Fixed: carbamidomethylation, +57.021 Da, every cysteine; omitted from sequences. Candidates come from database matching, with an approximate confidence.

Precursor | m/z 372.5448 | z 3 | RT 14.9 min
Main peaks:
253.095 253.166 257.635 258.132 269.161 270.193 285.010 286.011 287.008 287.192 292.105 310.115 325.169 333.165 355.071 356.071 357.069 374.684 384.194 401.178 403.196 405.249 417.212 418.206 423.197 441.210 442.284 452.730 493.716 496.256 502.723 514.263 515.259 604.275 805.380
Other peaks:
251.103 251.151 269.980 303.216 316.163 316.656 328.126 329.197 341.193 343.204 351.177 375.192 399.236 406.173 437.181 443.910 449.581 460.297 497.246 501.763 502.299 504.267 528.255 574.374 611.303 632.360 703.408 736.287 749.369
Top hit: LKYPVPQDR [high]
Molecular formula: C51H82N14O14 | Theoretical neutral mass: 1114.6135 Da | Mass error: -0.8 ppm | Bonds covered: 5 of 8 | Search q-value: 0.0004 | Protein match: Alpha-2-macroglobulin (MXAN_2417, Q1D9N6) | Position in protein: 1509-1517 | Taxon: Myxococcus xanthus | Neutral mass: 1114.613 Da
Ions assigned: 515.259 y4, 401.178 y3-NH3, 258.132 y4²⁺, 418.206 y3, 405.249 b3, 502.299 b4, 497.246 y4-H2O, 501.763 y8²⁺

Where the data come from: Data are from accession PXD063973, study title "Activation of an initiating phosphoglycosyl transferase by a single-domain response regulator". Sample source (organism): Myxococcus xanthus DK 1622. The sample: strain: DK1622 background; material: cells. The protein sample was treated with trypsin for digestion. MS2 spectra: HCD, acquired on Orbitrap Exploris 480.